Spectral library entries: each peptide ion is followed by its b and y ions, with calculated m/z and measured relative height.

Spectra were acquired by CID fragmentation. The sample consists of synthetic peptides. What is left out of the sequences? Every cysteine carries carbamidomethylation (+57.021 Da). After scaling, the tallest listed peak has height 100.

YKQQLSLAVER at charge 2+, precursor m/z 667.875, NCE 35
292.17 [27] [b2]  294.18 [1] [y5²⁺]  304.16 [7] [y2]  331.19 [1] [b5²⁺]  403.23 [14] [y3]  420.22 [19] [b3]  431.25 [1] [b7²⁺]  458.27 [1] [y8²⁺]
474.27 [18] [y4]  516.30 [1] [b9²⁺]  522.30 [2] [y9²⁺]  548.28 [3] [b4]  586.34 [21] [y10²⁺]  587.35 [18] [y5]  661.37 [9] [b5]  674.38 [36] [y6]
748.40 [5] [b6]  787.47 [38] [y7]  861.48 [7] [b7]  915.53 [56] [y8]  932.52 [5] [b8]  1031.59 [9] [b9]  1043.58 [100] [y9]  1160.63 [6] [b10]

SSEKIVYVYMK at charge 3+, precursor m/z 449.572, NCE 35
139.58 [1] [y2²⁺]  147.11 [9] [y1]  175.07 [15] [b2]  221.11 [2] [y3²⁺]  270.65 [16] [y4²⁺]  273.15 [2] [b5²⁺]  278.15 [5] [y2]  304.11 [4] [b3]
322.68 [22] [b6²⁺]  352.18 [53] [y5²⁺]  401.71 [20] [y6²⁺]  404.22 [28] [b7²⁺]  432.21 [35] [b4]  441.22 [100] [y3]  458.25 [7] [y7²⁺]  522.30 [5] [y8²⁺]
535.28 [14] [b9²⁺]  540.29 [47] [y4]  545.29 [38] [b5]  586.82 [51] [y9²⁺]  600.80 [15] [b10²⁺]  630.34 [25] [y10²⁺]  644.36 [43] [b6]  703.35 [58] [y5]
802.42 [2] [y6]  807.42 [16] [b7]  906.49 [1] [b8]  915.50 [2] [y7]  1069.56 [1] [b9]

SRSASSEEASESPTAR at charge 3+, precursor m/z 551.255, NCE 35
175.12 [2] [y1]  201.61 [3] [b4²⁺]  222.63 [3] [y4²⁺]  244.14 [1] [b2]  245.12 [1] [b5²⁺]  246.16 [2] [y2]  266.15 [1] [y5²⁺]  288.64 [1] [b6²⁺]
330.67 [2] [y6²⁺]  331.17 [1] [b3]  347.20 [2] [y3]  353.16 [2] [b7²⁺]  374.19 [6] [y7²⁺]  402.21 [1] [b4]  409.70 [6] [y8²⁺]  417.68 [5] [b8²⁺]
444.26 [100] [y4]  453.20 [30] [b9²⁺]  474.23 [15] [y9²⁺]  489.24 [6] [b5]  496.72 [37] [b10²⁺]  531.29 [52] [y5]  561.24 [20] [b11²⁺]  576.27 [3] [b6]
582.26 [2] [y11²⁺]  604.75 [44] [b12²⁺]  625.78 [2] [y12²⁺]  653.28 [2] [b13²⁺]  660.33 [23] [y6]  661.30 [9] [y13²⁺]  704.81 [12] [y14²⁺]  705.32 [12] [b7]
739.32 [6] [b15²⁺]  747.36 [17] [y7]  818.40 [5] [y8]  834.36 [7] [b8]  905.40 [10] [b9]  947.44 [1] [y9]  992.43 [3] [b10]  1121.47 [3] [b11]
1208.50 [1] [b12]

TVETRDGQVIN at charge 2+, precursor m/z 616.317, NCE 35
201.12 [4] [b2]  246.14 [15] [y2]  294.16 [1] [b5²⁺]  330.17 [3] [b3]  345.21 [7] [y3]  380.19 [1] [b7²⁺]  401.21 [1] [y7²⁺]  431.21 [1] [b4]
444.21 [4] [b8²⁺]  451.74 [1] [y8²⁺]  473.27 [2] [y4]  493.75 [72] [b9²⁺]  516.26 [16] [y9²⁺]  530.29 [1] [y5]  550.29 [100] [b10²⁺]  565.79 [1] [y10²⁺]
587.31 [11] [b5]  645.32 [5] [y6]  702.34 [4] [b6]  759.36 [3] [b7]  801.42 [3] [y7]  887.42 [24] [b8]  902.47 [8] [y8]  986.49 [61] [b9]
1031.51 [16] [y9]  1099.57 [22] [b10]  1130.58 [1] [y10]

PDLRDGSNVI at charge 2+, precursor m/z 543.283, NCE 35
213.09 [4] [b2]  231.17 [3] [y2]  299.15 [1] [b5²⁺]  326.17 [1] [b3]  345.21 [1] [y3]  371.18 [1] [b7²⁺]  380.70 [1] [y7²⁺]  428.20 [67] [b8²⁺]
432.25 [1] [y4]  437.24 [1] [y8²⁺]  477.74 [100] [b9²⁺]  482.27 [6] [b4]  489.27 [1] [y5]  494.76 [1] [y9²⁺]  597.30 [7] [b5]  604.29 [1] [y6]
654.32 [2] [b6]  741.35 [4] [b7]  760.39 [2] [y7]  855.40 [22] [b8]  873.48 [4] [y8]  954.46 [8] [b9]  988.51 [1] [y9]

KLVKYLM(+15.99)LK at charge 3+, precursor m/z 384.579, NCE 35
147.11 [26] [y1]  171.13 [3] [b3²⁺]  204.12 [3] [y3²⁺]  235.18 [1] [b4²⁺]  242.19 [9] [b2]  260.20 [10] [y2]  316.71 [8] [b5²⁺]  341.25 [16] [b3]
342.19 [23] [y5²⁺]  373.25 [35] [b6²⁺]  406.24 [10] [y6²⁺]  407.23 [9] [y3]  446.77 [12] [b7²⁺]  455.78 [44] [y7²⁺]  469.35 [31] [b4]  503.31 [35] [b8²⁺]
512.32 [100] [y8²⁺]  520.32 [33] [y4]  632.41 [2] [b5]  683.38 [8] [y5]  745.50 [1] [b6]  811.47 [3] [y6]  892.53 [1] [b7]  910.54 [1] [y7]

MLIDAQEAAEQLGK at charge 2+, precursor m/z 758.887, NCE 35
245.13 [17] [b2]  317.22 [16] [y3]  358.22 [15] [b3]  423.22 [1] [y8²⁺]  445.28 [29] [y4]  473.24 [15] [b4]  487.25 [1] [y9²⁺]  522.77 [4] [y10²⁺]
544.28 [19] [b5]  574.32 [56] [y5]  580.28 [1] [y11²⁺]  636.83 [76] [y12²⁺]  645.36 [63] [y6]  672.34 [29] [b6]  693.37 [10] [y13²⁺]  716.39 [75] [y7]
801.38 [31] [b7]  845.44 [70] [y8]  872.42 [29] [b8]  943.46 [31] [b9]  973.49 [64] [y9]  1044.53 [42] [y10]  1072.50 [33] [b10]  1159.56 [100] [y11]
1200.56 [25] [b11]  1272.64 [37] [y12]  1313.64 [52] [b12]  1370.66 [12] [b13]  1385.73 [2] [y13]

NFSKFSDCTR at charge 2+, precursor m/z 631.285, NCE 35
175.12 [1] [y1]  262.12 [16] [b2]  276.17 [1] [y2]  349.15 [7] [b3]  356.18 [1] [b6²⁺]  393.17 [1] [y6²⁺]  413.69 [1] [b7²⁺]  436.20 [56] [y3]
457.21 [9] [y7²⁺]  477.25 [3] [b4]  493.71 [1] [b8²⁺]  500.73 [32] [y8²⁺]  544.23 [1] [b9²⁺]  551.22 [9] [y4]  574.26 [18] [y9²⁺]  624.31 [8] [b5]
638.26 [32] [y5]  711.35 [2] [b6]  785.32 [100] [y6]  826.37 [30] [b7]  913.42 [23] [y7]  986.40 [1] [b8]  1000.45 [32] [y8]  1087.45 [1] [b9]
1147.52 [1] [y9]